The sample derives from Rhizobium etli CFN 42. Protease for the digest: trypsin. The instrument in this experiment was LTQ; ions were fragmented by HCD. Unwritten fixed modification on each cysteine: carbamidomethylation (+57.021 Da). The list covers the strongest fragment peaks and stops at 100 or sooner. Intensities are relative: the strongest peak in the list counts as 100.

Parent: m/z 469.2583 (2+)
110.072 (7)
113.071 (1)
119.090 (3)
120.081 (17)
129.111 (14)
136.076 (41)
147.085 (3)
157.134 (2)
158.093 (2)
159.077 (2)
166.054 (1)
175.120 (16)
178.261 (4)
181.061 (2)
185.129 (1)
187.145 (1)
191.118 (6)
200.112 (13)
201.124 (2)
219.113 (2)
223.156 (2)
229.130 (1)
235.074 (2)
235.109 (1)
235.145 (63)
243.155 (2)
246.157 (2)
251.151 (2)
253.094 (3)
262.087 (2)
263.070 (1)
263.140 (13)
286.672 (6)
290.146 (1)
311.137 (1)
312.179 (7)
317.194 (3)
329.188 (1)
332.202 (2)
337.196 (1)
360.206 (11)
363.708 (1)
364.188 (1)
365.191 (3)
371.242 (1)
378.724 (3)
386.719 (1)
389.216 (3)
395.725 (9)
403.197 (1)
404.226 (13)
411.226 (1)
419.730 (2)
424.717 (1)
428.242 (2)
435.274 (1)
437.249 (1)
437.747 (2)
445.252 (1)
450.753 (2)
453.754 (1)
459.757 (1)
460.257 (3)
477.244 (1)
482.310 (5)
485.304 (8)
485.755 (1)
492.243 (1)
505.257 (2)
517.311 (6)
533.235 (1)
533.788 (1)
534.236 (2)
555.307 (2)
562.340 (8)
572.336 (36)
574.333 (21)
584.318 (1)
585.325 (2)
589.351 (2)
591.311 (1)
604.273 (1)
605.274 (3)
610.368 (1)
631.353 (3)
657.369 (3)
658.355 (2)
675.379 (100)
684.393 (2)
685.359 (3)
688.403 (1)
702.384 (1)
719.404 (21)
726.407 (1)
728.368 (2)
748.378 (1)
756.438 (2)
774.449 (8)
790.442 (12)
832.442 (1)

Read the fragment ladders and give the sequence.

Precursor at m/z 469.2583 and 2+, hence neutral mass 936.502 Da.

y-ion series, C-terminus onward, starting at 19.018 (water plus a proton):
y1 175.120: +156.102 = R
y2 246.157: +71.037 = A
y3 317.194: +71.037 = A
y4 404.226: +87.032 = S
y5 517.311: +113.085 = L/I
y6 574.333: +57.022 = G
y7 675.379: +101.046 = T
y8 774.449: +99.070 = V
Step from the final y ion to the whole peptide (MH+): 163.06 = Y

The b ions, taken from the N-terminus, build up from a proton (1.007):
b2 263.140: +262.133 = maybe V + Y; order not shown
b3 364.188: +101.048 = T

With a calculated mass of 936.503 Da, YVTGLSAAR is the matched peptide. The steps do not tell L from I, so the letters chosen there are not shown by the ladders.

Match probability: 0.99
Assignments:
136.076 → imm(Y)
158.093 → y_1-NH3
159.077 → internal TG
175.120 → y_1
201.124 → internal VT
229.130 → y_2-NH3
235.145 → a_2
246.157 → y_2
263.140 → b_2
317.194 → y_3
329.188 → y_7-H2O++
364.188 → b_3
378.724 → y_8-H2O++
403.197 → b_4-H2O
404.226 → y_4
460.257 → precursor-H2O++
517.311 → y_5
574.333 → y_6
657.369 → y_7-H2O
658.355 → y_7-NH3
675.379 → y_7
756.438 → y_8-H2O
774.449 → y_8